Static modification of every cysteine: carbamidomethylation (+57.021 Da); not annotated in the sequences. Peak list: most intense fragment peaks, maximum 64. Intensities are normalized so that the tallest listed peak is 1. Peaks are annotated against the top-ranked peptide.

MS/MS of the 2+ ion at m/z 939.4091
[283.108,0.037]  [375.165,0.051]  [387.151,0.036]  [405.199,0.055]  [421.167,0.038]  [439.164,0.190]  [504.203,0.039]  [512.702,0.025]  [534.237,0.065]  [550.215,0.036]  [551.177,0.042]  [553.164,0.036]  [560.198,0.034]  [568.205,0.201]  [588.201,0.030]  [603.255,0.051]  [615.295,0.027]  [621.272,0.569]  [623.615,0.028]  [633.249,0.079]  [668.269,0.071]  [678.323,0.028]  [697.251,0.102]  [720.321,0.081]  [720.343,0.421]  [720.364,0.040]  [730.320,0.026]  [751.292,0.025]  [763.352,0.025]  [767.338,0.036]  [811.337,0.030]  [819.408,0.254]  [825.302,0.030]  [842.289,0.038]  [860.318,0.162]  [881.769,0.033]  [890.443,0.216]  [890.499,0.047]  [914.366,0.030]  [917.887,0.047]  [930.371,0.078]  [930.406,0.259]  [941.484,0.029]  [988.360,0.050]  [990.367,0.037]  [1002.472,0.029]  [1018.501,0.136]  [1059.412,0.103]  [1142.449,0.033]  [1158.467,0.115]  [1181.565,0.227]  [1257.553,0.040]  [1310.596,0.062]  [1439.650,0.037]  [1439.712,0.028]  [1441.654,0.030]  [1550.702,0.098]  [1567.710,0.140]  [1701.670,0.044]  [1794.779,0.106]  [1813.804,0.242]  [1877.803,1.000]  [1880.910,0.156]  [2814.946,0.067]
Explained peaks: 283.108 = a2 | 375.165 = b3-CH4SO | 387.151 = int(QEE) | 405.199 = y3 | 439.164 = b3 | 534.237 = y4 | 550.215 = int(YQEE) | 551.177 = b4-NH3 | 568.205 = b4 | 603.255 = y5-H2O | 621.272 = y5 | 633.249 = b5-CH4SO | 697.251 = b5 | 720.321 = y12++ | 720.343 = y6 | 819.408 = y7 | 842.289 = b6-H2O | 860.318 = b6 | 890.443 = y8 | 930.406 = parent-H2O++ | 988.360 = b7 | 1018.501 = y9 | 1059.412 = b8 | 1158.467 = b9 | 1181.565 = y10 | 1257.553 = b10 | 1310.596 = y11 | 1439.650 = y12 | 1550.702 = y13-NH3 | 1567.710 = y13 | 1877.803 = parent
Interpretation: M[+15.9949]YQEEYQAVVSEEEK
Confidence: almost certain
Error: -0.0 ppm; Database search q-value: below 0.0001; Precursor neutral mass: 1876.804 Da; Residues the ladder does not order: M1-Y2, E13-K15

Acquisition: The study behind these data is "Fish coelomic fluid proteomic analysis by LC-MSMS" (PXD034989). Digestion: trypsin. MS/MS acquired on timsTOF Pro.